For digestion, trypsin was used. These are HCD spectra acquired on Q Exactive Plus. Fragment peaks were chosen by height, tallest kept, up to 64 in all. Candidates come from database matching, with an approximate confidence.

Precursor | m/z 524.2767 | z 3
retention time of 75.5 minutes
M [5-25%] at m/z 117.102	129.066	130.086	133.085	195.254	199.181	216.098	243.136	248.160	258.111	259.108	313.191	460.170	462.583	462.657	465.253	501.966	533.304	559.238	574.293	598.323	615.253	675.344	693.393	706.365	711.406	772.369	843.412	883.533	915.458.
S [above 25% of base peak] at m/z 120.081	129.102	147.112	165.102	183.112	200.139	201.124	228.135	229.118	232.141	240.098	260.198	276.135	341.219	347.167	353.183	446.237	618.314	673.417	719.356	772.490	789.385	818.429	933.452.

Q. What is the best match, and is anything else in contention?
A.
  EQLLNIANTQVN[Deamidated]GR (confident, 99%)

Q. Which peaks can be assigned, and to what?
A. 232.141 -> y2, 446.237 -> y4, 347.167 -> y3, 353.183 -> b3-H2O, 789.385 -> y7, 240.098 -> b2-H2O, 341.219 -> internal LLN, 598.323 -> b5, 675.344 -> y6, 574.293 -> y5, 693.393 -> b6-H2O, 711.406 -> b6, 843.412 -> y8-NH3, 772.369 -> y7-NH3, 258.111 -> b2

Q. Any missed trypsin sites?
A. Missed sites: 0.

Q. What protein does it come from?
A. Flagellar hook-associated protein 3 (flgL, P96501, Bacillus subtilis), residues 119 to 132.

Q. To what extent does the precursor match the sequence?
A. Error in ppm: -1.8 (calculated m/z 524.2776).